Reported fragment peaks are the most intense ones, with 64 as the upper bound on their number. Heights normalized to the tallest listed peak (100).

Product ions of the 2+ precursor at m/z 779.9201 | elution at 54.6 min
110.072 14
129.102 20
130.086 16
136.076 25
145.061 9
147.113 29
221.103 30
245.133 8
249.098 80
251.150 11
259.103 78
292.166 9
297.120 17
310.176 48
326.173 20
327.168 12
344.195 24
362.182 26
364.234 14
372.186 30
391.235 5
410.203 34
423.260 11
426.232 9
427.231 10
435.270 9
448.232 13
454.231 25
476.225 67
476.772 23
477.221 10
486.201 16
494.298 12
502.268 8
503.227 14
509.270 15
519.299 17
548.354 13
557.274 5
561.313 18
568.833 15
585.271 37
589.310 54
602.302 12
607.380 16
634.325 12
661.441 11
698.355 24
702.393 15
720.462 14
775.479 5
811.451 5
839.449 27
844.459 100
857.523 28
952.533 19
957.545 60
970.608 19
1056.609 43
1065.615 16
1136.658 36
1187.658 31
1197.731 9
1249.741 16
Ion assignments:
y7+ 844.459
b3+ 259.103
y8+ 957.545
y9+ 1056.609
b6-NH3+ 585.271
y10+ 1187.658
b4+ 372.186
y1+ 147.113
PLDQ internal 454.231
b7-NH3+ 698.355
a4+ 344.195
y1-H2O+ 129.102
PLD internal 326.173
y4+ 519.299
y1-NH3+ 130.086
b5-NH3+ 486.201
b5+ 503.227
b6+ 602.302
y5+ 634.325
b2+ 145.061
y4-NH3+ 502.268
y3+ 391.235
Candidate peptides:
- SGNLMVLPLDQMLK, very strong, 99%
Modified residues: none | Bonds covered: 10 of 13 | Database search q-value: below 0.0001 | Neutral mass: 1557.826 Da | Order taken from the database: S1-G2, P8-L9, M12-L13

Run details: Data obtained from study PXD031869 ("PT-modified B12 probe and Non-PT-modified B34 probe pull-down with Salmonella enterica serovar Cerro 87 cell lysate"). Derived from Salmonella enterica subsp. enterica serovar Cerro. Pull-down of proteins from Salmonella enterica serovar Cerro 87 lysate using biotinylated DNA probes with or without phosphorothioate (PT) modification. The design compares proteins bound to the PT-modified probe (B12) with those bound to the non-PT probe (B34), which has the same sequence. Protease: trypsin. Mass spectrometer used: Q Exactive.